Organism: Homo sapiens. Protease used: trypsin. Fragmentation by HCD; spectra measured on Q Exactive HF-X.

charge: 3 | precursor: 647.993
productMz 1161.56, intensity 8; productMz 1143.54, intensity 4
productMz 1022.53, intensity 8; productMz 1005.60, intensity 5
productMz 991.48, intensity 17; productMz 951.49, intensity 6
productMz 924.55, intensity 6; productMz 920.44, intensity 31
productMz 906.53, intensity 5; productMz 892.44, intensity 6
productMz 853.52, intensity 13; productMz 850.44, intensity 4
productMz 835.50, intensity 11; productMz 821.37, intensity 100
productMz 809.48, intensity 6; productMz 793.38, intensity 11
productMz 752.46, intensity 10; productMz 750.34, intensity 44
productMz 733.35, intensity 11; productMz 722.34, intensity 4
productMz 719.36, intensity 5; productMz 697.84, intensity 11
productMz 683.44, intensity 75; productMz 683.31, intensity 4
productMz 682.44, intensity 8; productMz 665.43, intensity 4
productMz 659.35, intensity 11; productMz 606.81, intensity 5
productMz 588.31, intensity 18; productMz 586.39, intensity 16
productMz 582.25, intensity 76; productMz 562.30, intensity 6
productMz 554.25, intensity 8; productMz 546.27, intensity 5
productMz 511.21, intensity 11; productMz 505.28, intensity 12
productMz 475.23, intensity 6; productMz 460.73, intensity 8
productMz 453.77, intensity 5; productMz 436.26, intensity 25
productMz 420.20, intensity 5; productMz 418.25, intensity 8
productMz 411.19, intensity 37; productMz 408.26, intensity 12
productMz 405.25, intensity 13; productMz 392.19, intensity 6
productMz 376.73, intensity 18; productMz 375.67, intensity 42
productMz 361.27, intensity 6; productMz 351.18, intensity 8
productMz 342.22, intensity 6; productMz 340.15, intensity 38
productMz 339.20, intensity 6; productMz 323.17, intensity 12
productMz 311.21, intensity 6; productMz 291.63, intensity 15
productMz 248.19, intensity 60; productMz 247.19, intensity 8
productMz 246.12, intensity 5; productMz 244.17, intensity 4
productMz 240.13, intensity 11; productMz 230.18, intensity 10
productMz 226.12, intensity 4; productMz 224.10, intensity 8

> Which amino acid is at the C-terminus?
It is lysine (K).

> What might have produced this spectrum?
{"HGGVC[+57.0215]APAAVATS[+79.9663]PPGAIPK[+4.0251]": "high"}

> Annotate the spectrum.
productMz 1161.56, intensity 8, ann b13-H3PO4+; productMz 1143.54, intensity 4, ann ?
productMz 1022.53, intensity 8, ann ?; productMz 1005.60, intensity 5, ann ?
productMz 991.48, intensity 17, ann b11+; productMz 951.49, intensity 6, ann y9+
productMz 924.55, intensity 6, ann y10-H3PO4+; productMz 920.44, intensity 31, ann b10+
productMz 906.53, intensity 5, ann ?; productMz 892.44, intensity 6, ann ?
productMz 853.52, intensity 13, ann y9-H3PO4+; productMz 850.44, intensity 4, ann y8+
productMz 835.50, intensity 11, ann ?; productMz 821.37, intensity 100, ann b9+
productMz 809.48, intensity 6, ann ?; productMz 793.38, intensity 11, ann a9+
productMz 752.46, intensity 10, ann y8-H3PO4+; productMz 750.34, intensity 44, ann b8+
productMz 733.35, intensity 11, ann ?; productMz 722.34, intensity 4, ann a8+
productMz 719.36, intensity 5, ann ?; productMz 697.84, intensity 11, ann ?
productMz 683.44, intensity 75, ann y7+; productMz 683.31, intensity 4, ann ?
productMz 682.44, intensity 8, ann ?; productMz 665.43, intensity 4, ann ?
productMz 659.35, intensity 11, ann ?; productMz 606.81, intensity 5, ann ?
productMz 588.31, intensity 18, ann ?; productMz 586.39, intensity 16, ann y6+
productMz 582.25, intensity 76, ann b6+; productMz 562.30, intensity 6, ann ?
productMz 554.25, intensity 8, ann a6+; productMz 546.27, intensity 5, ann ?
productMz 511.21, intensity 11, ann b5+; productMz 505.28, intensity 12, ann ?
productMz 475.23, intensity 6, ann ?; productMz 460.73, intensity 8, ann b10++
productMz 453.77, intensity 5, ann ?; productMz 436.26, intensity 25, ann internal PPGAI
productMz 420.20, intensity 5, ann ?; productMz 418.25, intensity 8, ann ?
productMz 411.19, intensity 37, ann b9++; productMz 408.26, intensity 12, ann ?
productMz 405.25, intensity 13, ann ?; productMz 392.19, intensity 6, ann ?
productMz 376.73, intensity 18, ann y8-H3PO4++; productMz 375.67, intensity 42, ann b8++
productMz 361.27, intensity 6, ann y3+; productMz 351.18, intensity 8, ann b4+
productMz 342.22, intensity 6, ann y7++; productMz 340.15, intensity 38, ann b7++
productMz 339.20, intensity 6, ann internal PAAV; productMz 323.17, intensity 12, ann internal PPGA
productMz 311.21, intensity 6, ann ?; productMz 291.63, intensity 15, ann b6++
productMz 248.19, intensity 60, ann y2+; productMz 247.19, intensity 8, ann ?
productMz 246.12, intensity 5, ann ?; productMz 244.17, intensity 4, ann ?
productMz 240.13, intensity 11, ann internal APA; productMz 230.18, intensity 10, ann y2-H2O+
productMz 226.12, intensity 4, ann internal PGA; productMz 224.10, intensity 8, ann ?

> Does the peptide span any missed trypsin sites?
No.

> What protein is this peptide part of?
Transforming acidic coiled-coil-containing protein 3 (TACC3, Q9Y6A5), residues 238 to 257.